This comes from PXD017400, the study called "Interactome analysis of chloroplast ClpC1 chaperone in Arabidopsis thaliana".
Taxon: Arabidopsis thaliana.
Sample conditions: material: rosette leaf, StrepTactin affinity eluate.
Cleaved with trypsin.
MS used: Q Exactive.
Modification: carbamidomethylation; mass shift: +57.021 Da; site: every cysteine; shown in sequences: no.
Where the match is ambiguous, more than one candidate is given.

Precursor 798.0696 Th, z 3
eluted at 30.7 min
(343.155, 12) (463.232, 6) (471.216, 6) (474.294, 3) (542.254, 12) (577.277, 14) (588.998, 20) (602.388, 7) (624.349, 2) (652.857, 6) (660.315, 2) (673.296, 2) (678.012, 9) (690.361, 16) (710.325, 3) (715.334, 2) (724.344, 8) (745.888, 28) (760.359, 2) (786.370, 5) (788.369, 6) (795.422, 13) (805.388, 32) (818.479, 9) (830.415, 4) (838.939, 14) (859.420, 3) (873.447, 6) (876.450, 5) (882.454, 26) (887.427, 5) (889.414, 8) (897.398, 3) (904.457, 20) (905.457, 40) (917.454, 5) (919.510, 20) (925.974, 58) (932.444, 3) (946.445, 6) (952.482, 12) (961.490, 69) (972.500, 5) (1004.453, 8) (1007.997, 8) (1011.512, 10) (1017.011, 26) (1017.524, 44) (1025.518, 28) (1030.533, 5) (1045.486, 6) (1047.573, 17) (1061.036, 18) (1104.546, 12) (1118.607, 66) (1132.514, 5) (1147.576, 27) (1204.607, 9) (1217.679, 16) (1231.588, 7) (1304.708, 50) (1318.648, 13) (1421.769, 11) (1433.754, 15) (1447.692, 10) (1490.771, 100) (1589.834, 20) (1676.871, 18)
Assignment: (+42.01)-AASAQASSSVGESVAQTSEKDVLK
Chance of being right: 65%
Marked peaks: 474.29 -> y4, 602.39 -> y5, 919.51 -> y8, 1047.57 -> y9, 1118.61 -> y10, 1217.68 -> y11, 1304.71 -> y12, 652.86 -> y12(2+), 1433.75 -> y13, 1490.77 -> y14, 745.89 -> y14(2+), 1589.83 -> y15, 795.42 -> y15(2+), 1676.87 -> y16, 838.94 -> y16(2+), 882.45 -> y17(2+), 925.97 -> y18(2+), 961.49 -> y19(2+), 1025.52 -> y20(2+), 1061.04 -> y21(2+), 1104.55 -> y22(2+), 471.22 -> b5, 542.25 -> b6, 1030.53 -> y9-17, 873.45 -> y17-18(2+), 917.45 -> y18-17(2+), 952.48 -> y19-18(2+), 1017.01 -> y20-17(2+)